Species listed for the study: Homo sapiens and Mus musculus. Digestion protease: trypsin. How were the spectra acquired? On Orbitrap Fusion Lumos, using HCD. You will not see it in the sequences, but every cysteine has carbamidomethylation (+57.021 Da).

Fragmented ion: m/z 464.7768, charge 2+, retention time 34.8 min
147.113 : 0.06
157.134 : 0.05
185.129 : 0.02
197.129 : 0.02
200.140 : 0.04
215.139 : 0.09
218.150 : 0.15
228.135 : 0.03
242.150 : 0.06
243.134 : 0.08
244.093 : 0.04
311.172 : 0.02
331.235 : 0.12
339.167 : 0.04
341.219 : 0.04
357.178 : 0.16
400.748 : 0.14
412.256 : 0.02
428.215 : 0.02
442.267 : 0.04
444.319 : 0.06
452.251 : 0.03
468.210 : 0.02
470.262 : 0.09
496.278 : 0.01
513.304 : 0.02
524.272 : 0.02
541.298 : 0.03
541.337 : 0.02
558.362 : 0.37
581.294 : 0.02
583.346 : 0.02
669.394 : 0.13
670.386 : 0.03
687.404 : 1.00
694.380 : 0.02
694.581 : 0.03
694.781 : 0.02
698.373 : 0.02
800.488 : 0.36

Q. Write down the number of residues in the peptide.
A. 9 residues in total.

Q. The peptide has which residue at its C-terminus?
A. Lysine (K).

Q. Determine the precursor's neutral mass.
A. Taking the proton mass 1.00728 off the m/z and then multiplying by 2 gives 927.539 Da.

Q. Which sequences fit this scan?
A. GAIENLLAK
Certainty: firm

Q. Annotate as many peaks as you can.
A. y1 147.113 | int(AI-CO) 157.134 | int(AI) 185.129 | y2-H2O 200.140 | int(IE-CO) 215.139 | y2 218.150 | int(NL) 228.135 | b3 242.150 | int(IE) 243.134 | int(EN) 244.093 | y3 331.235 | int(IEN-H2O) 339.167 | int(NLL) 341.219 | int(IEN) 357.178 | y7 2+ 400.748 | int(NLLA) 412.256 | int(AIEN) 428.215 | y4 444.319 | b5-NH3 468.210 | int(IENL) 470.262 | y5-NH3 541.337 | y5 558.362 | b6-NH3 581.294 | y6-H2O 669.394 | y6 687.404 | b7-NH3 694.380 | y7 800.488